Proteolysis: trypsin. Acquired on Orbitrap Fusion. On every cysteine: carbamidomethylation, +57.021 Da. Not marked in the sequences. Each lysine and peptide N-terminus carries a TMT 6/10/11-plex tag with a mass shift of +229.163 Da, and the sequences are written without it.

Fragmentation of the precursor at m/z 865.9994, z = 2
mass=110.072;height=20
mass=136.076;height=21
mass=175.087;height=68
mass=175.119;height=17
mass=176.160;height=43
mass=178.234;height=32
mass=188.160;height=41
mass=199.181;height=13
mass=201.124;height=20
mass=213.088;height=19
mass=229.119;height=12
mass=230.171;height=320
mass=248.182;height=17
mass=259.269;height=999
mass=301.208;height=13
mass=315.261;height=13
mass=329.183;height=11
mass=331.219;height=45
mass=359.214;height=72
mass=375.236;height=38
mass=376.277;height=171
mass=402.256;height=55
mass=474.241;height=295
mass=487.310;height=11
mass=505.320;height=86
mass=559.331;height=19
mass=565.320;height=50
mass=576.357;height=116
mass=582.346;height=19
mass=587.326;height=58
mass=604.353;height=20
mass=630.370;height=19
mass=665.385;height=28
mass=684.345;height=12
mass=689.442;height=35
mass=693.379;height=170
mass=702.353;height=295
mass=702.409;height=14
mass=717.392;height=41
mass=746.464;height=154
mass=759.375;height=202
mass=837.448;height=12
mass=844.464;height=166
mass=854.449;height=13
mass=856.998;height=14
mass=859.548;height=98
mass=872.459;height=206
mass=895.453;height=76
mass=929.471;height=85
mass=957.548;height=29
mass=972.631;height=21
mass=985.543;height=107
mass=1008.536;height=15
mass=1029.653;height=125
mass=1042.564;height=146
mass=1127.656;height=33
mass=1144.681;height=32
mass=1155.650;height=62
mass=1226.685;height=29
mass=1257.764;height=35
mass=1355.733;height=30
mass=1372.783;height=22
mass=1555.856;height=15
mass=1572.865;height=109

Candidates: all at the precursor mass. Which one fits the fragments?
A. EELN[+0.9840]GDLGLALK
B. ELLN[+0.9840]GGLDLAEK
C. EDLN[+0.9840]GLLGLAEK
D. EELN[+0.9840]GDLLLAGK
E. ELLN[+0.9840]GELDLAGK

The answer is C. Matched fragment ions of the b and y series: 4 for A, 10 for B, 22 for C, 4 for D and 4 for E.

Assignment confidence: 0.99
Fragment assignments: 230.17 -> whole tag, 474.24 -> b(2), 702.35 -> b(4), 872.46 -> b(6), 759.38 -> b(5), 376.28 -> y(1), 844.46 -> a(6), 746.46 -> y(5), 1042.56 -> b(8), 1029.65 -> y(8), 576.36 -> y(3), 985.54 -> b(7), 859.55 -> y(6), 505.32 -> y(2), 359.21 -> b(1), 1155.65 -> b(9), 587.33 -> b(3), 331.22 -> a(1), 689.44 -> y(4), 1257.76 -> y(10), 1127.66 -> y(9)-NH3, 1144.68 -> y(9), 1355.73 -> b(11), 957.55 -> a(7), 1226.69 -> b(10), 1372.78 -> y(11), 972.63 -> y(7), 201.12 -> internal DL-CO, 559.33 -> a(3), 857.00 -> parent-H2O^2, 854.45 -> b(6)-H2O, 229.12 -> internal DL, 684.35 -> b(4)-H2O, 487.31 -> y(2)-H2O